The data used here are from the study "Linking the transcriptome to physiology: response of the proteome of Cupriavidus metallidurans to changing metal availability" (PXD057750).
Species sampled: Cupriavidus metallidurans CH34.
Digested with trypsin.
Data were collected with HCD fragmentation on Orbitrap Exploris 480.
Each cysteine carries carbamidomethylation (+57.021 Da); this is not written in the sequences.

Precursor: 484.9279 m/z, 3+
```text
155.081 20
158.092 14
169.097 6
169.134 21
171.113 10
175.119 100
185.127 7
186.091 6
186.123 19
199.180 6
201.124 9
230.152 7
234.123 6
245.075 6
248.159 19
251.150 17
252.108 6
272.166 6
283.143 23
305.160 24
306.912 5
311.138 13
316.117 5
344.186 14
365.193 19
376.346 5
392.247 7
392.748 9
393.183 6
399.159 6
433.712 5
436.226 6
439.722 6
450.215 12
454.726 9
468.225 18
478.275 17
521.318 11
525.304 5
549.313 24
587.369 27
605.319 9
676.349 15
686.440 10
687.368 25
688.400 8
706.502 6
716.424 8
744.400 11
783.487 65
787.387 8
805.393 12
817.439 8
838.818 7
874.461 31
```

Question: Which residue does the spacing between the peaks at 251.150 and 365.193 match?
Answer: The separation is 114.043, consistent with asparagine (N) at residue mass 114.043.

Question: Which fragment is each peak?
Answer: y2-H2O 230.15 | y2 248.16 | b2 251.15 | b3 365.19 | b4 478.28 | a5 521.32 | b5 549.31 | y6 676.35 | y7-H2O 787.39 | y7 805.39

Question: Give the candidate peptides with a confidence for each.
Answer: LHNLAVEAEDITK (0.99)

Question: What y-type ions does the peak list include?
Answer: y2, y6 and y7.